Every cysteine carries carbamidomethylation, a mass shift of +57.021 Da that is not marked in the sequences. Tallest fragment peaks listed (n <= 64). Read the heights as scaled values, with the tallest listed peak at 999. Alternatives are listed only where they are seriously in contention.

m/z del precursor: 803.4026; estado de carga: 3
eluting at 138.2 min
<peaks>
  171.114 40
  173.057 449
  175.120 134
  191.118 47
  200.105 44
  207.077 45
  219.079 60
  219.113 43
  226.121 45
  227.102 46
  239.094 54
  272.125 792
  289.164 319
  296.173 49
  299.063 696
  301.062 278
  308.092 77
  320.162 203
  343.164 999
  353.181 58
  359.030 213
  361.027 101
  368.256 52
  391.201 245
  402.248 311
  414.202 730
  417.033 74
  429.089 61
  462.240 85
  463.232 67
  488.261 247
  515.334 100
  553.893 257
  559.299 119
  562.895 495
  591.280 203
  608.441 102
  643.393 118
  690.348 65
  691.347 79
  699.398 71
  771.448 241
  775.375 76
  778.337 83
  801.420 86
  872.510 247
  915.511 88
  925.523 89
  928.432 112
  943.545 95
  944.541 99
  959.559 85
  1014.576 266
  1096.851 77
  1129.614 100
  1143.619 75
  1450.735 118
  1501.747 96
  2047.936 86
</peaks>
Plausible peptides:
1. [+43.0058]-EVAAFAQFGSDLDAATQQLLNR (confidence 90%)
Modified residues: carbamylation on the N-terminus | Theoretical neutral mass: 2407.1768 Da | Intensity explained: 51% | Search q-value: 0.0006
Labelled peaks: {"175.120": "y1+", "289.164": "y2+", "402.248": "y3+", "515.334": "y4+", "643.393": "y5+", "771.448": "y6+", "872.510": "y7+", "943.545": "y8+", "1014.576": "y9+", "1129.614": "y10+", "173.057": "b1+", "272.125": "b2+", "343.164": "b3+", "414.202": "b4+", "925.523": "y8-H2O+", "171.114": "int(VA)", "191.118": "int(AF-CO)", "200.105": "int(AQ)", "219.113": "int(AF)", "944.541": "y8+ 13C"}

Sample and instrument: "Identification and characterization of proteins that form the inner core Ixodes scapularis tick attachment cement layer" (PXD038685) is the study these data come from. The study's record names Ixodes scapularis and Oryctolagus cuniculus. Sample conditions: extract: urea protein extract, trypsin digest. Digest: trypsin. Measurements were performed with Q Exactive HF as the instrument.